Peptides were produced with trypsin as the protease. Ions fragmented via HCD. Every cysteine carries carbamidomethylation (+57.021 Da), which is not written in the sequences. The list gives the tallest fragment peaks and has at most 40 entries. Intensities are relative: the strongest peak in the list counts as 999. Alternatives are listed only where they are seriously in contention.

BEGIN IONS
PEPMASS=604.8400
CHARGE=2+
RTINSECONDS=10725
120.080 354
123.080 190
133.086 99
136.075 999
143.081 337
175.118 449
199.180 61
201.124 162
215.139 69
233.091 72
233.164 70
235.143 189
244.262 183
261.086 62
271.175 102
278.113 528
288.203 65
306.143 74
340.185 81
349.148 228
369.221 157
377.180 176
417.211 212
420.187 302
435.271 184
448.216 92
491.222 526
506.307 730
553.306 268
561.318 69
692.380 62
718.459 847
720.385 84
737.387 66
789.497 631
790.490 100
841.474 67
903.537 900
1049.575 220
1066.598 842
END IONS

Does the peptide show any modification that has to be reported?
Affirmative: carbamylation on the N-terminus.

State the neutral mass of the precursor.
1207.665 Da. Working: subtract the proton mass 1.00728 from the m/z, then multiply by 2.

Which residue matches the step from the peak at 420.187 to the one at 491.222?
The gap equals 71.035 and corresponds to alanine (A), which has a residue mass of 71.037.

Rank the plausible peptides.
(carb)-VYNALVAFIR (prob. 0.99)

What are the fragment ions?
imm. F 120.08
imm. Y 136.08
b1 143.08
y1 175.12
y2-NH3 271.18
int(YN) 278.11
y2 288.20
b2 306.14
int(YNA) 349.15
b3 420.19
y3 435.27
b4 491.22
y4 506.31
y6 718.46
y7 789.50
y8 903.54
y9-NH3 1049.58
y9 1066.60

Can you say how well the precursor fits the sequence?
Using the theoretical m/z of 604.8429, one obtains an error of -4.9 ppm.